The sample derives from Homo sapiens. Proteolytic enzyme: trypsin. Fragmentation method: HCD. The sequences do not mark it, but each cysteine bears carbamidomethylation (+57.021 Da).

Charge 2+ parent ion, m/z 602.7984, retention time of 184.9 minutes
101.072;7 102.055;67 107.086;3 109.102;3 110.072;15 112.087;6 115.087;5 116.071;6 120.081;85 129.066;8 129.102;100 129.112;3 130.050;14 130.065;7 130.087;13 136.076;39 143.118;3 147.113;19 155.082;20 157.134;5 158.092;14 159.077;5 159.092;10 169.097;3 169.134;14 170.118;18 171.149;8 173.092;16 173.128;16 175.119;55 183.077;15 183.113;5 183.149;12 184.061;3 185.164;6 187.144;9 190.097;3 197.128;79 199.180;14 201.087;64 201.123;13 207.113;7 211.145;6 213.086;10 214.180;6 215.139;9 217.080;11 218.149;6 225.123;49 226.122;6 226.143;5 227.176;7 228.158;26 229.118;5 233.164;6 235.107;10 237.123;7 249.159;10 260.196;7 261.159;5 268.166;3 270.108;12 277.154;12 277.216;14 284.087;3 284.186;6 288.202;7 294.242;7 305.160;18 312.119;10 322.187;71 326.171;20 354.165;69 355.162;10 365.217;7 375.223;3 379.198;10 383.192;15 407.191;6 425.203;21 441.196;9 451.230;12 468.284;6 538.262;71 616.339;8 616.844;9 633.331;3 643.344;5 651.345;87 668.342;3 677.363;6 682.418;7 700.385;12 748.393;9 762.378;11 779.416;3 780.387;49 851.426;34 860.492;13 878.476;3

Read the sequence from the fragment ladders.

Charge 2+ and m/z 602.7984 put the neutral mass of the precursor at 1203.582 Da.

Start at 19.018 (water plus a proton) and follow the y series from the C-terminus:
y1 175.119: +156.101 = R
y2 322.187: +147.068 = F
y3 451.230: +129.043 = E
y4 538.262: +87.032 = S
y5 651.345: +113.083 = L/I
y6 780.387: +129.042 = E
y7 851.426: +71.039 = A
Interval from the last y ion to the full peptide (MH+): 353.16 = residues not identified by this step

b ladder (N-terminus first), start = proton (1.007):
b(n) 225.123: +224.116 = residues not identified by this step
b(n) 354.165: +129.042 = E
b(n) 425.203: +71.038 = A

The steps fix {224.116}EAELSEFR, where a mass stands for residues that they leave open. Leu and Ile weigh the same, so both are written L.

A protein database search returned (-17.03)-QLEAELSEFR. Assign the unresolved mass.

Gap 224.116 -> (-17.03)-QL (224.116)
Calculated mass 1203.577 Da; observed 1203.582 Da.

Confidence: 99%
Annotated peaks: Imm-Q 101.072; Imm-E 102.055; Imm-R-NH3 112.087; Imm-F 120.081; Imm-R 129.112; y1-NH3 158.092; internal EA-CO 173.092; internal LS-CO 173.128; y1 175.119; internal EA-H2O 183.077; internal LS-H2O 183.113; a2 197.128; internal EA 201.087; internal LS 201.123; b2-H2O 207.113; internal SE 217.080; b2 225.123; y2-NH3 305.160; y2 322.187; b3 354.165; b4-H2O 407.191; b4 425.203; y3 451.230; y4 538.262; y5-H2O 633.331; y5 651.345; y6-H2O 762.378; y6 780.387; y7 851.426